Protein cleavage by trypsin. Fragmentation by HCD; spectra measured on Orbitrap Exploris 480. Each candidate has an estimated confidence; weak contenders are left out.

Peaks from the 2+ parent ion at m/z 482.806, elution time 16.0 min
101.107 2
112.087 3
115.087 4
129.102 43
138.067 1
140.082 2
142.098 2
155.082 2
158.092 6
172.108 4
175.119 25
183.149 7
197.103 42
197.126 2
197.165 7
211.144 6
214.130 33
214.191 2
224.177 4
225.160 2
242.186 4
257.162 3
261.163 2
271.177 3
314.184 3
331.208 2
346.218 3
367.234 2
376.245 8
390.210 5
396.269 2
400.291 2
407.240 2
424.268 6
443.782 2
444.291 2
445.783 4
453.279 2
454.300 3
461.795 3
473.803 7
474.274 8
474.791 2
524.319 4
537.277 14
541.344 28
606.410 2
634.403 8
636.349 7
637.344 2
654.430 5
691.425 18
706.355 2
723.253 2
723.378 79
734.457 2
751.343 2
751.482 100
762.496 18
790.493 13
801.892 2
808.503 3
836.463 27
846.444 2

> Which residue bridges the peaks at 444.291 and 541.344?
The distance between the peaks is 97.053, which fits the residue mass of proline (P), 97.053.

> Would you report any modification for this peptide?
No modification to report.

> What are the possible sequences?
GRPLPLGVR
Estimated confidence: 0.99

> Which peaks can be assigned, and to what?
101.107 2 n/a
112.087 3 imm R-17
115.087 4 n/a
129.102 43 n/a
138.067 1 n/a
140.082 2 n/a
142.098 2 n/a
155.082 2 n/a
158.092 6 y(1)-17
172.108 4 n/a
175.119 25 y(1)
183.149 7 internal-PL-28
197.103 42 b(2)-17
197.126 2 n/a
197.165 7 n/a
211.144 6 internal-PL
214.130 33 b(2)
214.191 2 n/a
224.177 4 n/a
225.160 2 n/a
242.186 4 n/a
257.162 3 y(2)-17
261.163 2 b(5)(2+)
271.177 3 y(5)(2+)
314.184 3 y(3)-17
331.208 2 y(3)
346.218 3 b(7)(2+)
367.234 2 internal-PLGV
376.245 8 y(7)(2+)
390.210 5 n/a
396.269 2 a(4)
400.291 2 n/a
407.240 2 b(4)-17
424.268 6 b(4)
443.782 2 n/a
444.291 2 y(4)
445.783 4 y(8)-17(2+)
453.279 2 n/a
454.300 3 y(8)(2+)
461.795 3 n/a
473.803 7 precursor-18(2+)
474.274 8 n/a
474.791 2 n/a
524.319 4 y(5)-17
537.277 14 n/a
541.344 28 y(5)
606.410 2 a(6)
634.403 8 b(6)
636.349 7 n/a
637.344 2 n/a
654.430 5 y(6)
691.425 18 b(7)
706.355 2 n/a
723.253 2 n/a
723.378 79 n/a
734.457 2 y(7)-17
751.343 2 n/a
751.482 100 y(7)
762.496 18 a(8)
790.493 13 b(8)
801.892 2 n/a
808.503 3 n/a
836.463 27 n/a
846.444 2 n/a
Further peaks fit a co-eluting peptide: KISVFGSAR (2+), giving 242.186 [b(2)] | 390.210 [y(4)] | 537.277 [y(5)] | 636.349 [y(6)] | 723.378 [y(7)] | 836.463 [y(8)]